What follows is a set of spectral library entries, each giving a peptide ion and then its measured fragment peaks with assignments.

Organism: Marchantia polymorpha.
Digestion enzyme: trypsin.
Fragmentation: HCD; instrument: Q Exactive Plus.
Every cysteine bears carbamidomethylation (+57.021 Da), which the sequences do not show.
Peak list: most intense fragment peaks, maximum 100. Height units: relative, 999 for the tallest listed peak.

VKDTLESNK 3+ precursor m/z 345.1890
101.108 23 imm. K
102.055 297 imm. E
128.107 33
129.093 41
129.102 999 y1-H2O
130.050 46
130.086 160 y1-NH3
140.167 22
144.066 28
147.113 382 y1
155.364 19
157.060 26
170.626 21
171.076 60
171.149 36
174.086 22
176.689 22
185.127 20
187.143 24
189.087 71
199.071 64
202.081 34
207.811 20
208.628 68
209.091 69
212.594 94
213.129 24
213.620 52 b4-H2O++
215.140 23
216.098 26
217.082 64
221.112 24
221.600 164
222.134 81
226.118 277
227.101 29
228.170 58 b2
233.654 70
234.152 21
242.636 27
242.660 382
244.129 165 y2-NH3
247.651 61
254.112 39
256.165 132
256.657 176
261.155 182 y2
265.170 329
266.644 25
266.928 26
266.968 21
267.042 20
272.123 58
279.178 20
279.204 117
287.737 20
295.104 48
295.137 36
303.213 22
312.156 28 internal-DTL-H2O
313.115 31
313.149 60
314.098 22
317.182 63
327.164 45
330.168 20 internal-DTL
331.160 58 y3-NH3
340.184 23
343.197 75 b3
348.188 476 y3
348.710 21
355.161 75
371.031 19
373.171 310
385.244 74
395.228 27
403.284 26
409.207 28
411.260 26
412.258 57
416.249 32 a4
424.181 35
426.234 90 b4-H2O
430.267 104
441.212 45
442.194 37
444.245 189 b4
450.226 42
458.263 40 internal-KDTL
458.739 58 y8-H2O++
459.219 635 y4-H2O
467.744 125 y8++
477.167 37
477.230 554 y4
486.255 41
529.333 32 a5
557.327 43 b5
590.311 54 y5
661.020 23
806.381 56 y7
Probability: 0.99

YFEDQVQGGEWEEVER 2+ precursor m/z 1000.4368
101.071 64 imm. Q
120.080 195 imm. F
121.165 56
121.277 22
135.394 51
135.505 25
136.075 302 imm. Y
146.402 24
175.118 201 y1
183.113 20
200.139 28 internal-QV-CO
227.066 43 internal-ED-H2O
228.133 50 internal-QV
232.140 32
244.092 150 internal-DQ
245.076 26 internal-ED
249.123 20 internal-FE-CO
262.102 42
277.117 93 internal-FE
283.143 593 a2
304.160 162 y2
311.138 405 b2
337.190 23
339.166 28
343.159 71 internal-DQV
355.123 144 internal-EDQ-H2O
365.187 21
373.134 175 internal-EDQ
392.143 105 internal-FED
403.228 156 y3
407.156 20
409.169 54
422.171 29 b3-H2O
426.197 35
440.180 149 b3
444.209 25
454.191 95
472.202 61 internal-EDQV
494.229 21
506.225 21
518.188 23
520.202 92 internal-FEDQ
532.270 151 y4
536.203 32
554.220 20
555.206 152 b4
572.232 103
582.254 21
591.276 22
601.262 30 y10-NH3++
619.272 66
635.267 28
638.242 39
642.289 38
655.272 39 a5
661.313 145 y5
665.257 45 b5-H2O
666.244 60 b5-NH3
683.265 177 b5
714.329 24 y12-H2O++
736.328 21
737.316 75
747.315 27
754.339 62 a6
764.319 70 b6-H2O
765.312 53 b6-NH3
782.332 160 b6
791.355 22
847.391 243 y6
878.408 29
879.414 32
881.723 22
882.055 48
891.491 29
893.370 31 b7-NH3
903.386 45
910.389 53 b7
958.434 23
967.425 23
976.430 89 y7
991.425 176 precursor-H2O++
1033.454 236 y8
1072.468 26 y9-H2O
1090.476 999 y9
1153.474 24 b10
1183.508 20
1200.524 122 y10-H2O
1201.510 309 y10-NH3
1218.535 899 y10
1282.561 33
1286.728 58
1287.741 71
1317.603 433 y11
1340.564 26
1428.639 68 y12-NH3
1445.662 112 y12
1458.660 28
1560.688 166 y13
1672.696 22 y14-NH3
1689.740 99 y14
Probability: 0.99

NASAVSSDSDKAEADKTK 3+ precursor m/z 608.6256
113.071 102
115.050 47
122.081 21
129.102 244 y1-H2O
130.086 57 y1-NH3
131.082 63 internal-AS-CO
141.066 298 internal-AS-H2O
143.118 58 internal-AV-CO
147.112 83 y1
158.092 963 a2
159.076 121 internal-AS
169.060 78 b2-NH3
171.112 52 internal-AV
175.119 27
186.070 26
186.087 704 b2
187.107 39 internal-VS
204.134 38
212.103 48 internal-ASA-H2O
213.123 55
215.139 22
225.043 21
226.118 22
230.114 21 internal-ASA
230.150 72 y2-H2O
238.082 31
239.067 25
239.094 28
240.096 54
240.134 38 internal-SAV-H2O
244.130 27 internal-DK
248.159 156 y2
249.123 37
255.108 176 b3-H2O
256.093 42 b3-NH3
258.144 83 internal-SAV
261.154 53
272.088 25 internal-SSD-H2O
273.119 84 b3
290.098 21 internal-SSD
309.118 53
326.145 162 b4-H2O
327.128 27 b4-NH3
344.156 52 b4
360.222 57
376.254 153 y3
426.197 34 b5-NH3
443.221 31 b5
445.749 46 y8++
462.226 30
473.157 20
473.656 23
482.158 31
491.281 36 y4
492.156 24
494.268 21
546.782 64 y10++
562.320 96 y5
573.938 66
596.947 32
597.271 55
602.625 53 precursor-H2O+++
604.288 46 y11++
618.269 23
638.803 27 y12-H2O++
643.342 23
647.807 136 y12++
667.807 33
673.804 22
682.316 103 y13-H2O++
691.325 816 y13++
731.855 66 y14-H2O++
732.346 53 y14-NH3++
740.858 560 y14++
746.837 39
755.849 23
762.397 119 y7
767.375 64 y15-H2O++
767.867 34 y15-NH3++
776.378 410 y15++
802.375 38
810.885 170 y16-H2O++
819.893 999 y16++
845.392 22
846.404 24 y17-H2O++
851.405 62
851.895 41
855.407 85 y17++
860.404 225
890.495 66 y8
1005.520 28 y9
1092.553 70 y10
1093.530 22
1105.457 22
1134.484 36
1207.570 54 y11
1263.522 41
1294.590 52
1381.642 99 y13
1391.607 40
Probability: 0.99